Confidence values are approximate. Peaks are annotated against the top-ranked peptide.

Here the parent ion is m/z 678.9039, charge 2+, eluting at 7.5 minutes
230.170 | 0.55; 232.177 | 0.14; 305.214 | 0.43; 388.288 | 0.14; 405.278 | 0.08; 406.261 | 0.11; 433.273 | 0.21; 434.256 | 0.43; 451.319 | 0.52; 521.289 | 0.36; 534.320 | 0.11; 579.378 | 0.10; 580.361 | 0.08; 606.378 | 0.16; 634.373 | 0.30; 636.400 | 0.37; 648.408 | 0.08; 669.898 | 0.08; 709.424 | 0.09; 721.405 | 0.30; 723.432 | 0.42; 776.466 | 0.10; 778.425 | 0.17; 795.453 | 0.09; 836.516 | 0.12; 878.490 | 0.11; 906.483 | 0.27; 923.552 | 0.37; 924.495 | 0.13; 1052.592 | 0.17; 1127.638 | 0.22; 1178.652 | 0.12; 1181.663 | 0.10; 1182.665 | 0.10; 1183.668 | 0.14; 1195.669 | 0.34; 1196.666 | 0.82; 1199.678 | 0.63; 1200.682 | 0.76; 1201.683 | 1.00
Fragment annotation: intact tag = 305.214, a_1 = 406.261, b_1 = 434.256, y_1 = 451.319, b_2 = 521.289, y_2 = 579.378, a_3 = 606.378, b_3 = 634.373, y_3 = 636.400, precursor-H2O++ = 669.898, b_4 = 721.405, y_4 = 723.432, b_5 = 778.425, y_5 = 836.516, a_6 = 878.490, b_6 = 906.483, y_6 = 923.552
Possible sequences:
* (+304.21)-ESLSGQK(+304.21) 99%
Formula: C46[13C]14H103N11[15N]4O19
Error: +2.0 ppm
Bonds covered: 6 of 6
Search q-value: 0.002
Protein's organism: Mus musculus

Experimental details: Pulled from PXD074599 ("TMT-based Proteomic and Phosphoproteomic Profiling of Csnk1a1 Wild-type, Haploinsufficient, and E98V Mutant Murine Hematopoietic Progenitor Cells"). The sample material stems from Mus musculus. Sample details: material: hematopoietic progenitor cells; extract: total proteome; mixed genotypes: Csnk1a1 wild type, heterozygous floxed, haploinsufficient, E98V mutant; fraction: 28. The digesting enzyme was trypsin. Setup: Orbitrap Exploris 480, HCD.